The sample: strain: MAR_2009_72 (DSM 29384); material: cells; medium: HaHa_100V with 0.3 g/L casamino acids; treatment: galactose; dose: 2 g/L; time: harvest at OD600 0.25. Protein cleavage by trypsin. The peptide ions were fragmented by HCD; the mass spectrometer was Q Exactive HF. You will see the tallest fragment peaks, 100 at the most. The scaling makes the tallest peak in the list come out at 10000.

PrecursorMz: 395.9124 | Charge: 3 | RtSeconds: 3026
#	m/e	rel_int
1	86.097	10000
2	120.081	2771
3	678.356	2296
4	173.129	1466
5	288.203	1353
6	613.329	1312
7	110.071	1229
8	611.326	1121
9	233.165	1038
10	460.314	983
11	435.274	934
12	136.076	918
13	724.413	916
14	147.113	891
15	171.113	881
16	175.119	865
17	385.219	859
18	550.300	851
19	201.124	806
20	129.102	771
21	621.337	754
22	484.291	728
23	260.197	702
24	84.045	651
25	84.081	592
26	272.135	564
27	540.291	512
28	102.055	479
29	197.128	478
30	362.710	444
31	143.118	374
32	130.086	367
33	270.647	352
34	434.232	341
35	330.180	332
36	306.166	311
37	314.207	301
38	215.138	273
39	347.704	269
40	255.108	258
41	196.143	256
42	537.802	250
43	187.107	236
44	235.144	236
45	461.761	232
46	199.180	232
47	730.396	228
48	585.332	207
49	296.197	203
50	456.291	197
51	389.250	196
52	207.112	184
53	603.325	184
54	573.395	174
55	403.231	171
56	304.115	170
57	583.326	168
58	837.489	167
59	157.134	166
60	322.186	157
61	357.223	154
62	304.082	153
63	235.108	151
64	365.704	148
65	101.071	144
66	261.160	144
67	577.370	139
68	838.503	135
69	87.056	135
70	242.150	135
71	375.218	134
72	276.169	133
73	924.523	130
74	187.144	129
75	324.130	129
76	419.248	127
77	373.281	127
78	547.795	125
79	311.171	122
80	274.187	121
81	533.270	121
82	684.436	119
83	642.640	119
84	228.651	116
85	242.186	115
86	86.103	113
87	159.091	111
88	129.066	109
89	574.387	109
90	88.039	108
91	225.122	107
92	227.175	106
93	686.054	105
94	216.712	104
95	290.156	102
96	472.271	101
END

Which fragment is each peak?
147.113: y1+ +K
260.197: y2+ +L
373.281: y3+ +I
187.144: y3++
460.314: y4+ +S
573.395: y5+ +I
272.135: b2+ +DR
385.219: b3+ +I
484.291: b4+ +V
613.329: b5+ +E
129.102: y1-H2O+
130.086: y1-NH3+
242.186: y2-H2O+
255.108: b2-NH3+
88.039: a1+
357.223: a3+
456.291: a4+
585.332: a5+
296.197: int ISI-H2O
314.207: int ISI
84.045: imm E-H2O
84.081: imm K-NH3
86.097: imm L/I
102.055: imm E

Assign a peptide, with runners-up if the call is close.
DRIVEISILK (confidence 99%)
Further peaks fit a co-eluting peptide: LFSLIAHDLR/3 at m/z 395.56, with y1+ 175.119, b2+ 261.160, y2+ 288.203, y3+ 403.231, y4+ 540.291, y5+ 611.326, y6+ 724.413, y7+ 837.489, y8+ 924.523